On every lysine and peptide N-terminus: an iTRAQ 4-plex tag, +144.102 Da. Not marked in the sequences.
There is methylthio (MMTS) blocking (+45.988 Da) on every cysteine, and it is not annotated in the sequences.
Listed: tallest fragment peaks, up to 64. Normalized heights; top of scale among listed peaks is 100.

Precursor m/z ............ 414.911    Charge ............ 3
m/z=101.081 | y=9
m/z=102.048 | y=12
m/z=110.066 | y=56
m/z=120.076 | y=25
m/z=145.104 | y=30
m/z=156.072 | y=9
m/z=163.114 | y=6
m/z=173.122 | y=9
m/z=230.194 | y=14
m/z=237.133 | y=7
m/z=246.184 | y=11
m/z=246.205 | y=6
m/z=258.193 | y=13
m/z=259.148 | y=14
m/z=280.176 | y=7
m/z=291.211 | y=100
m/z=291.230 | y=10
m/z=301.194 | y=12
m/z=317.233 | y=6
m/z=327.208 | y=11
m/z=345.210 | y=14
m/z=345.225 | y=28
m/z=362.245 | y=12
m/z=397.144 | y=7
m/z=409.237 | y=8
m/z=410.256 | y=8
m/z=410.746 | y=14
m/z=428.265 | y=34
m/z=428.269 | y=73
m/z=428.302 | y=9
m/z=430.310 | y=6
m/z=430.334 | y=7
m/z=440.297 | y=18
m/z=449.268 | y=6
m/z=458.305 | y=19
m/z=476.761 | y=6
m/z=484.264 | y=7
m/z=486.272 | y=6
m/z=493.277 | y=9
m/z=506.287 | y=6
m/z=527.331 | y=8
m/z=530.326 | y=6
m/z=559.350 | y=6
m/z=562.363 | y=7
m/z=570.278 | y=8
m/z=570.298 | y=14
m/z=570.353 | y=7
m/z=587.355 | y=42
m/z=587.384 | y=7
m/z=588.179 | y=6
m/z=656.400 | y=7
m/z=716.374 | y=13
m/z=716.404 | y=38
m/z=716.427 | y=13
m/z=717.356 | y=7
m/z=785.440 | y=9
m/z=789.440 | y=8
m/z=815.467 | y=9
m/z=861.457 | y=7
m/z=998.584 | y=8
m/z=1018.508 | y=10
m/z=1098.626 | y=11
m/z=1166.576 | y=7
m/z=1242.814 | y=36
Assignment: LSIEEVHK, 99%
Matched intensity: 44%
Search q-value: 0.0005
Precursor neutral mass: 1241.711 Da
Stretches of unproven order: none
Labelled peaks: 291.211 = y1 +K, 428.269 = y2 +H, 785.440 = y5 +EEV, 493.277 = y7++ +SI, 258.193 = b1 +L, 345.225 = b2 +S, 458.305 = b3 +I, 587.355 = b4 +E, 716.404 = b5 +E, 815.467 = b6 +V, 476.761 = b7++ +H, 484.264 = y7-H2O++, 327.208 = b2-H2O, 440.297 = b3-H2O, 230.194 = a1, 317.233 = a2, 430.310 = a3, 409.237 = precursor-NH3+++, 237.133 = internal VH

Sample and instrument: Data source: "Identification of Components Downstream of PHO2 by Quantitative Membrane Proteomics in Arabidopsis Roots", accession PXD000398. The sample was obtained from Arabidopsis thaliana. Recorded for this sample: material: root; fraction: SCX fraction 48. Cleavage enzyme: trypsin. MS used: TripleTOF 5600.